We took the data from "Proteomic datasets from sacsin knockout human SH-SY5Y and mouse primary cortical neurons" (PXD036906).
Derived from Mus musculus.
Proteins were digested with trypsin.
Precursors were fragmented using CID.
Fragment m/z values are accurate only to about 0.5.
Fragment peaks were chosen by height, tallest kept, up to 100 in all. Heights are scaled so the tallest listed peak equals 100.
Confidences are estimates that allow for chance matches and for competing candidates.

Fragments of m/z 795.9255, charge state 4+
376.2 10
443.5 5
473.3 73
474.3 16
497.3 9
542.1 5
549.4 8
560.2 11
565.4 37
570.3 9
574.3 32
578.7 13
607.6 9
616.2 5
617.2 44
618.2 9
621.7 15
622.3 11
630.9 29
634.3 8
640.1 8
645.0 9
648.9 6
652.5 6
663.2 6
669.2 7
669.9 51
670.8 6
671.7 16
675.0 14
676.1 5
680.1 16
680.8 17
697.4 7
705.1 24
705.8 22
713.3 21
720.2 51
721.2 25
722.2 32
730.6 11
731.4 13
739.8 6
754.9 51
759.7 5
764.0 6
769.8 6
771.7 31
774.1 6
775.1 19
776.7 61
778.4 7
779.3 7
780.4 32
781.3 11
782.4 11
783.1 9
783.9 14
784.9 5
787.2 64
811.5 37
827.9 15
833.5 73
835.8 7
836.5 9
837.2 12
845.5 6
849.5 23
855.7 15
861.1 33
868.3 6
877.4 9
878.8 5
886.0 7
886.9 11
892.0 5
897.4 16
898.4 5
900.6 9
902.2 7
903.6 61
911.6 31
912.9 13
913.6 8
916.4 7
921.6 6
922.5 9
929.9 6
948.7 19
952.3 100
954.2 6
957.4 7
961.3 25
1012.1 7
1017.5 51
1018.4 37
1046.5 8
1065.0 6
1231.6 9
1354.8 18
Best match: (+229.16)-DNGTPPLQSQAAVIVTVLDENDNSPK(+229.16) [0.99]
PTMs: a TMT 6/10/11-plex tag on the N-terminus and a TMT 6/10/11-plex tag on K26; Molecular formula: C131[13C]8H228N34[15N]2O48; Monoisotopic mass: 3179.6716 Da; Mass error: +0.4 ppm; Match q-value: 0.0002; Protein match: Protocadherin 9 (Pcdh9, F8VPK8); Position in protein: 546-571; Residues the ladder does not order: D1-T4, P5-Q10, D19-E20, N21-N23
Interpreted peaks: 952.3: b17-H2O²⁺, 473.3: y2, 903.6: y6, 754.9: b13²⁺, 1017.5: b18²⁺, 617.2: b4, 811.5: b14²⁺ or b6, 861.1: b15²⁺, 780.4: y12²⁺, 574.3: y8²⁺, 911.6: b16²⁺, 630.9: y9²⁺, 961.3: b17²⁺, 1354.8: b24²⁺, 474.3: y2 iso1, 837.2: y13²⁺, 560.2: y3, 886.9: y14²⁺, 376.2: y1, 618.2: b4 iso1, 697.4: b5-NH3, 957.4: y16²⁺